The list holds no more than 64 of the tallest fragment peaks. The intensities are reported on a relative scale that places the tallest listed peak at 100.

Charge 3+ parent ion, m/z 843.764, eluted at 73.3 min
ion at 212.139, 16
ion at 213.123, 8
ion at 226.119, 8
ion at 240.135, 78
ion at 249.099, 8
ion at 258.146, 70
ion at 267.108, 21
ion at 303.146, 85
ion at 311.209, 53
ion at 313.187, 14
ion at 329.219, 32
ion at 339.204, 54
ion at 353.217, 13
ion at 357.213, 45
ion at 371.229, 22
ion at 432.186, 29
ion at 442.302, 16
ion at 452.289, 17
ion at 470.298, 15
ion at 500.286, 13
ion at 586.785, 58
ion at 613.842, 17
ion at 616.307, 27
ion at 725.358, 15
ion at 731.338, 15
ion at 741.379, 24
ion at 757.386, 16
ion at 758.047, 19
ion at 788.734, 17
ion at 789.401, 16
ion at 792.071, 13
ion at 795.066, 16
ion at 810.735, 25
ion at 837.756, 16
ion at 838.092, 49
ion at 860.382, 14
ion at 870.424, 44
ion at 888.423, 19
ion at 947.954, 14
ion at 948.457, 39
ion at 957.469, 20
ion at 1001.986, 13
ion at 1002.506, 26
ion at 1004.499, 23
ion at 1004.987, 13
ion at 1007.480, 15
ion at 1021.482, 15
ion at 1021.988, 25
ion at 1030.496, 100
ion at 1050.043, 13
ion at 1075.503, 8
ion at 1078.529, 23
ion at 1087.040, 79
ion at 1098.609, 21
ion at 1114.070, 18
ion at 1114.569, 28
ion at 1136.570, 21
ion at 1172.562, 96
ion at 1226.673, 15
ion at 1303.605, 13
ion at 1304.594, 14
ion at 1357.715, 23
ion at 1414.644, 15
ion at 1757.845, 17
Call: VGTVIGSNKLEQMPSKEDAIEHF
Certainty: 99%
PTMs: none; Calculated monoisotopic mass: 2528.2581 Da; Matched intensity: 73%; Bonds covered: 14 of 22; Protein match: Poly [ADP-ribose] polymerase 1 (PARP1, P09874); Residues: 592-614; Species: Homo sapiens; Observed mass: 2528.270 Da; Order taken from the database: G2-T3, S7-E11, S15-K16, A19-I20, H22-F23
Peaks accounted for:
ion at 212.139, 16 n/a
ion at 213.123, 8 n/a
ion at 226.119, 8 n/a
ion at 240.135, 78 b3-H2O
ion at 249.099, 8 int. EH-H2O
ion at 258.146, 70 b3
ion at 267.108, 21 int. EH
ion at 303.146, 85 y2
ion at 311.209, 53 n/a
ion at 313.187, 14 int. PSK
ion at 329.219, 32 a4
ion at 339.204, 54 b4-H2O
ion at 353.217, 13 int. KLE-H2O
ion at 357.213, 45 b4
ion at 371.229, 22 int. KLE
ion at 432.186, 29 y3
ion at 442.302, 16 a5
ion at 452.289, 17 b5-H2O
ion at 470.298, 15 b5
ion at 500.286, 13 n/a
ion at 586.785, 58 y10²⁺
ion at 613.842, 17 b12²⁺
ion at 616.307, 27 y5
ion at 725.358, 15 n/a
ion at 731.338, 15 y6
ion at 741.379, 24 n/a
ion at 757.386, 16 n/a
ion at 758.047, 19 y20³⁺
ion at 788.734, 17 n/a
ion at 789.401, 16 n/a
ion at 792.071, 13 n/a
ion at 795.066, 16 n/a
ion at 810.735, 25 y22³⁺
ion at 837.756, 16 parent-H2O³⁺
ion at 838.092, 49 parent-NH3³⁺
ion at 860.382, 14 y7
ion at 870.424, 44 n/a
ion at 888.423, 19 n/a
ion at 947.954, 14 n/a
ion at 948.457, 39 n/a
ion at 957.469, 20 n/a
ion at 1001.986, 13 y17²⁺
ion at 1002.506, 26 n/a
ion at 1004.499, 23 n/a
ion at 1004.987, 13 n/a
ion at 1007.480, 15 n/a
ion at 1021.482, 15 y18-H2O²⁺
ion at 1021.988, 25 y18-NH3²⁺
ion at 1030.496, 100 y18²⁺
ion at 1050.043, 13 n/a
ion at 1075.503, 8 y9
ion at 1078.529, 23 y19-NH3²⁺
ion at 1087.040, 79 y19²⁺
ion at 1098.609, 21 b11
ion at 1114.070, 18 b21²⁺
ion at 1114.569, 28 b21²⁺ 13C
ion at 1136.570, 21 y20²⁺
ion at 1172.562, 96 y10
ion at 1226.673, 15 b12
ion at 1303.605, 13 y11
ion at 1304.594, 14 n/a
ion at 1357.715, 23 b13
ion at 1414.644, 15 y12-NH3
ion at 1757.845, 17 n/a

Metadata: Sampled organism(s): Homo sapiens. Sample details: treatment: SP1 motif DNA; method: label-free; reduction/alkylation: DTT and iodoacetamide. Dissociation method: HCD.